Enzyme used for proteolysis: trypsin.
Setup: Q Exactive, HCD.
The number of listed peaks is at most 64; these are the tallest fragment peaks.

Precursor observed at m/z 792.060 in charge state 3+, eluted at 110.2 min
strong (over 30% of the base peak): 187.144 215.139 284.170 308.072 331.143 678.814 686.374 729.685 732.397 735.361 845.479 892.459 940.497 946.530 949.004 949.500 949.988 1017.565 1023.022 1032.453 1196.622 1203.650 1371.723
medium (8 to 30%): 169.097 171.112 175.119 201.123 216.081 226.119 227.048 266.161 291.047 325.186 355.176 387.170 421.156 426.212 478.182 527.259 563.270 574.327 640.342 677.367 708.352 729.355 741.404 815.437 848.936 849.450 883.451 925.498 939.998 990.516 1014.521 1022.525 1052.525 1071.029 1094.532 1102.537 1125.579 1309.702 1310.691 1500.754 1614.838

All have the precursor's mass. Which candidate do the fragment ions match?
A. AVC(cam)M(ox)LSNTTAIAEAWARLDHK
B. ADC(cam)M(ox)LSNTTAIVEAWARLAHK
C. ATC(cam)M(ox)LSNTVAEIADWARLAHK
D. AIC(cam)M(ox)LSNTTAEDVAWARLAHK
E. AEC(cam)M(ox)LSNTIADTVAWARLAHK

A, sequence AVC(cam)M(ox)LSNTTAIAEAWARLDHK.

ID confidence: very strong
Fragment assignments: 284.170 y2 | 925.498 y7 | 1125.579 y9 | 1196.622 y10 | 1309.702 y11 | 741.404 y13(2+) | 848.936 y15(2+) | 892.459 y16(2+) | 949.004 y17(2+) | 1022.525 y18(2+) | 1102.537 y19(2+) | 735.361 y19(3+) | 171.112 b2 | 331.143 b3 | 478.182 b4 | 266.161 y2-H2O | 732.397 y13-H2O(2+) | 883.451 y16-H2O(2+) | 939.998 y17-H2O(2+) | 940.497 y17-NH3(2+) | 990.516 y18-CH4SO(2+) | 387.170 int EAW | 421.156 int C(cam)M(ox)L | 949.500 y17(2+) isotope | 1023.022 y18(2+) isotope